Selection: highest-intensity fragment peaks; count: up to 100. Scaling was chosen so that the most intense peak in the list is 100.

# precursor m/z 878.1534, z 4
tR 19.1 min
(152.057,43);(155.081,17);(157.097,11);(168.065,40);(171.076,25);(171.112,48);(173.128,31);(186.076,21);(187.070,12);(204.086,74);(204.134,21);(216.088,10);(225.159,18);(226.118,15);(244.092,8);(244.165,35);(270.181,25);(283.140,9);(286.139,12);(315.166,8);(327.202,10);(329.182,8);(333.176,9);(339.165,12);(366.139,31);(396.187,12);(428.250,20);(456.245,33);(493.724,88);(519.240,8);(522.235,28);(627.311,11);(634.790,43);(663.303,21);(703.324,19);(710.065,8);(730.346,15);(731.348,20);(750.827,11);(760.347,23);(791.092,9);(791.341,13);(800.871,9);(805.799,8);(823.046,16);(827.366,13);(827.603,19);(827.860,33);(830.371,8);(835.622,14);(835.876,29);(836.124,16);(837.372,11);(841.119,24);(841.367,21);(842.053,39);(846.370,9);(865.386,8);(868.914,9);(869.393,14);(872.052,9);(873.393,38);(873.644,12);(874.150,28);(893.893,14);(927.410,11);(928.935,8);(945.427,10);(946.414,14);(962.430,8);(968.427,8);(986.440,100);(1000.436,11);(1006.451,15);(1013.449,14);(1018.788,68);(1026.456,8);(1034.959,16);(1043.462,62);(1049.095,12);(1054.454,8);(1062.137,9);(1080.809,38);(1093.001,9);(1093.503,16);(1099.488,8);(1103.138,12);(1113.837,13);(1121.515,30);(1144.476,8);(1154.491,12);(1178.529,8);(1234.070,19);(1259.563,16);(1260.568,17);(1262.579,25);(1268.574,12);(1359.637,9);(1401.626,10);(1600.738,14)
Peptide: GLVGEP[Oxidation]GP[Oxidation]AGSKGESGNKGEP[Oxidation]GSAGP[Oxidation]QGP[Oxidation]P[Oxidation]GPSGEEGK
Confidence in the match: less likely
Measured neutral mass: 3508.584 Da
Ion assignments: 155.081 (int. GP); 157.097 (int. VG); 171.076 (int. P[Oxidation]G); 171.112 (b2); 187.070 (int. GE); 204.134 (y2); 270.181 (b3); 286.139 (int. VGE); 315.166 (y3-H2O); 327.202 (b4); 333.176 (y3); 428.250 (a5); 456.245 (b5); 493.724 (y10++); 519.240 (y5); 522.235 (y11++); 703.324 (y7); 760.347 (y8); 823.046 (b27+++); 835.622 (y36++++); 835.876 (y36++++ iso1); 836.124 (y36++++ iso2); 842.053 (b28+++); 873.393 (y9); 873.644 (precursor-H2O++++); 968.427 (y10-H2O); 986.440 (y10); 1018.788 (y33+++); 1043.462 (y11); 1080.809 (y35+++); 1113.837 (y36+++); 1154.491 (y12-NH3); 1234.070 (b27++); 1262.579 (b28++)

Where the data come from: Peptides were generated by digestion with trypsin. The experiment used HCD for fragmentation.